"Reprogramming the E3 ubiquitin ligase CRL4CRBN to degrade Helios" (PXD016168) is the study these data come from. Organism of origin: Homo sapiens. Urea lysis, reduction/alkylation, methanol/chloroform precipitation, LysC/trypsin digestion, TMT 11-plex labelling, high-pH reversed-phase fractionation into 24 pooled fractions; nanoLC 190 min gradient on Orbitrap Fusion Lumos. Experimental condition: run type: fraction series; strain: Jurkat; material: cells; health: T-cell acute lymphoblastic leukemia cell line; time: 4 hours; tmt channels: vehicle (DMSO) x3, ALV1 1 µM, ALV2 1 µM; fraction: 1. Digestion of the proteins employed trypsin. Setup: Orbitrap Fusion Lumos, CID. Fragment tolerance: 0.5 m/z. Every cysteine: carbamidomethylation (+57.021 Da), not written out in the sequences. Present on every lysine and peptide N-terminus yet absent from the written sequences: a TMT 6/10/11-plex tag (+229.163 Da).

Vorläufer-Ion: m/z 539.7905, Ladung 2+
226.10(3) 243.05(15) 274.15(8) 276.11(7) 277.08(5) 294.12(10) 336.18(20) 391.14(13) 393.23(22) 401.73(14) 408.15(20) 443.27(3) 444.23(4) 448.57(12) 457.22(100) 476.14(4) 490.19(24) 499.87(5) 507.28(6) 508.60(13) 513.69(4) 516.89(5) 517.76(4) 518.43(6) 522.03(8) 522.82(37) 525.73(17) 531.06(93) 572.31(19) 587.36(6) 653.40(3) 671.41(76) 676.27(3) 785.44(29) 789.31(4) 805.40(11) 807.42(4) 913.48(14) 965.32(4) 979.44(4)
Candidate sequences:
1. VNEVNQF 0.99
Mods: only the fixed ones | Formula: C45[13C]4H76N11[15N]O15 | Calculated monoisotopic mass: 1077.5658 Da | Explained intensity: 48% | From protein: Spectrin alpha chain, non-erythrocytic 1 (SPTAN1, Q13813) | Location: 205-211 | Taxon: Homo sapiens | Neutral mass: 1077.566 Da | Specificity: one end was not made by the enzyme | Order not shown by the fragments: V1-N2
Identified fragments: p-H2O++ at 531.06, b(4)+ at 671.41, b(5)+ at 785.44, y(4)-NH3+ at 490.19, y(3)+ at 408.15, b(3)+ at 572.31, b(6)+ at 913.48, y(3)-NH3+ at 391.14, y(2)+ at 294.12, y(2)-H2O+ at 276.11, y(4)+ at 507.28, b(4)-H2O+ at 653.40, b(2)+ at 443.27